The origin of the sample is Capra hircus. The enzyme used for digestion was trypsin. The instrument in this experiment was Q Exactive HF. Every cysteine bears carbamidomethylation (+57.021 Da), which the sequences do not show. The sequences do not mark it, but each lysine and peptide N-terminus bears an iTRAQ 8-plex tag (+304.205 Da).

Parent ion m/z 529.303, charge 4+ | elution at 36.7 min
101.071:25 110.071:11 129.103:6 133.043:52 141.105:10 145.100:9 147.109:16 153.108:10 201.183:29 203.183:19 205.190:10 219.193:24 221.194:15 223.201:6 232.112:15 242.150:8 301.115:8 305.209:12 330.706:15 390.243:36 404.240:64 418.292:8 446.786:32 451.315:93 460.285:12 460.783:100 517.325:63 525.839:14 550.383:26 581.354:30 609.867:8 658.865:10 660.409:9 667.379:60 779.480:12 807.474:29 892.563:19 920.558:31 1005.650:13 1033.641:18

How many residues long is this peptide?
Its length is 13 residues.

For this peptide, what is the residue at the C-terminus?
It is lysine (K).

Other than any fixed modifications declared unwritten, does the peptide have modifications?
No, there is none to report.

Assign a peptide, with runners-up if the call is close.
{"RAQFILQGDACVK": "confident"}

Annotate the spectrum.
101.07 → immonium Q
133.04 → immonium C(cam)
242.15 → LQ internal
301.12 → QGD internal
305.21 → intact tag
330.71 → b3(2+)
404.24 → b4(2+)
451.32 → y1
460.78 → b5(2+)
517.33 → b6(2+)
550.38 → y2
581.35 → b7(2+)
609.87 → b8(2+)
658.87 → b9-17(2+)
660.41 → b3
667.38 → b9(2+)
779.48 → a4
807.47 → b4
892.56 → a5
920.56 → b5
1005.65 → a6
1033.64 → b6

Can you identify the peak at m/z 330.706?
At m/z 330.706 the ion is b3(2+), which denotes the first 3 residues (RAQ), charge 2+.

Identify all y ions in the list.
y1 and y2.

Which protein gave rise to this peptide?
Complement C3 (C3, Q2UVX4, Bos taurus), residues 708 to 720; number of other genes with the same peptide: 11.